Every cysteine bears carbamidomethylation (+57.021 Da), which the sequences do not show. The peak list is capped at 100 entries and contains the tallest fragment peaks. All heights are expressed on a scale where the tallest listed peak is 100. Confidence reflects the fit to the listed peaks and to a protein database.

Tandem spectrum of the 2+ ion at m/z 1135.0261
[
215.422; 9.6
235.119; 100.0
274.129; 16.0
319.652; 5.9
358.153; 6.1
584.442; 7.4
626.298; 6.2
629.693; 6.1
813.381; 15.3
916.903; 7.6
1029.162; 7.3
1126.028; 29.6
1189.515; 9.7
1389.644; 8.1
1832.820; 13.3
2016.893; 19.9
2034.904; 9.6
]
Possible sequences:
1. HPTTPSSTAK(+72.02)SSSDSFEQFR [30%]
Assigned peaks:
b2 235.119
y6 813.381
y16^2 916.903
prec-H2O^2 1126.028
y10 1189.515
y11 1389.644
y16 1832.820
y18-H2O 2016.893
y18 2034.904

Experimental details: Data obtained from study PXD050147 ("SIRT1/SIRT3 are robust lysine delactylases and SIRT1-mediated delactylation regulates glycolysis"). Organism: Homo sapiens. HepG2 cell lysates were digested in solution with trypsin. Peptides were enriched with pan anti-Kla or pan anti-Kac antibody beads in NETN buffer, eluted with 0.1% TFA, and analysed label-free on a Q Exactive HF. Sample details: strain: HepG2; material: cells; health: hepatoblastoma; genotype: SIRT1 knockout; extract: lysine lactylation peptide enrichment (pan anti-Kla). Proteolytic enzyme: trypsin. Setup: Q Exactive HF, HCD.